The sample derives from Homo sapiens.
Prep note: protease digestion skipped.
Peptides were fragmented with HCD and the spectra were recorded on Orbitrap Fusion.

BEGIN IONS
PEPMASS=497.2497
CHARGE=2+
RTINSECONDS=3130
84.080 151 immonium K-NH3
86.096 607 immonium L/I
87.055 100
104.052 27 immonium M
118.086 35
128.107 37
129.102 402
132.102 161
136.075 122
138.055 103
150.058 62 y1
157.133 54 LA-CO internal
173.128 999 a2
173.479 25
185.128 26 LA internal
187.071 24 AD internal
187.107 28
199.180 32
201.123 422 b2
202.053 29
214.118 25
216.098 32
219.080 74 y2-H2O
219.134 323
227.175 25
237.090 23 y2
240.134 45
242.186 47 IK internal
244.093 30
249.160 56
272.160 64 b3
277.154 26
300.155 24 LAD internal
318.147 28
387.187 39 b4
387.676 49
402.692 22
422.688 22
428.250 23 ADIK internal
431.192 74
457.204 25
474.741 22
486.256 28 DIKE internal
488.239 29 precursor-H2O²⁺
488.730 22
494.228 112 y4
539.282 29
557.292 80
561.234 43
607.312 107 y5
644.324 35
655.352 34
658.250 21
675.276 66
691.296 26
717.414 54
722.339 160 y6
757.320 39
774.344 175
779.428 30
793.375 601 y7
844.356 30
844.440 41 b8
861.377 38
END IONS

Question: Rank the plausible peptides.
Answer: SLADIKESM
Match confidence: 99%

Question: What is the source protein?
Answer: Calmodulin-regulated spectrin-associated protein 2 (CAMSAP2, Q08AD1), residues 844 to 852.

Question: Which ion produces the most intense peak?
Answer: The annotation at m/z 173.128 is a2, which stands for the first 2 residues (SL), charge 1+, minus CO.